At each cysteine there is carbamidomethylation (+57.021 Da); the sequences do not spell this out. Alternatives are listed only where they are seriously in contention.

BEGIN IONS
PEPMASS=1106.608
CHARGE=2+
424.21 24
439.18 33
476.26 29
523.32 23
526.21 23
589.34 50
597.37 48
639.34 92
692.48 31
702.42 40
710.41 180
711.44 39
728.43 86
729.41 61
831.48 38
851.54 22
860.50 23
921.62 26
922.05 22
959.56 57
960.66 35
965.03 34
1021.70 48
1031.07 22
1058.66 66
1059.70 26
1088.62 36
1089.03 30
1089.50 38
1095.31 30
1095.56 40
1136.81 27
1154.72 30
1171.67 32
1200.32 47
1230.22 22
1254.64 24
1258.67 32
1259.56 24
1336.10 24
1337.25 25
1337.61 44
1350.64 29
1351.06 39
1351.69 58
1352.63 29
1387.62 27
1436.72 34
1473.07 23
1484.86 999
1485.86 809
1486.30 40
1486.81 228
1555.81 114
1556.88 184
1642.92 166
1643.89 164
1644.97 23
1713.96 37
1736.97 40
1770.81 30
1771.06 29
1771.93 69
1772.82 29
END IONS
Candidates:
  IGISAGASAPESLVQEIIDTLK (prob. 0.99)
Formula: C97H166N24O34 | Calculated monoisotopic mass: 2211.1998 Da | Intensity explained: 68% | Source protein: 4-hydroxy-3-methylbut-2-enyl diphosphate reductase (ispH, A0A1E7YIW7) | Location: 260-281 | Taxon: Acidithiobacillus caldus
Peak identities:
- 424.21: b5-H2O
- 476.26: y4
- 589.34: y5
- 639.34: b8-H2O
- 702.42: y6
- 710.41: b9-H2O
- 711.44: b9-H2O iso1
- 728.43: b9
- 831.48: y7
- 921.62: y18²⁺
- 959.56: y8
- 960.66: y8 iso1
- 965.03: y19²⁺
- 1021.70: y20²⁺
- 1058.66: y9
- 1059.70: y9 iso1
- 1171.67: y10
- 1258.67: y11
- 1259.56: y11 iso1
- 1484.86: y13
- 1485.86: y13 iso1
- 1555.81: y14
- 1642.92: y15
- 1643.89: y15 iso1
- 1713.96: y16
- 1736.97: b18
- 1771.06: y17

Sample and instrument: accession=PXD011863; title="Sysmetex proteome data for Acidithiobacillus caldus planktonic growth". Sample organism: Acidithiobacillus caldus. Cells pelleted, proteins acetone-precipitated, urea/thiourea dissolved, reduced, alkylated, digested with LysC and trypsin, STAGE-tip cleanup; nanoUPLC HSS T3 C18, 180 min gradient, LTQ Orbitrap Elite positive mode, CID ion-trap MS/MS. Experimental condition: material: planktonic cells. The sample was digested using trypsin. The measurements were made on LTQ Orbitrap Elite. MS2 resolution: low (0.5 m/z tolerance).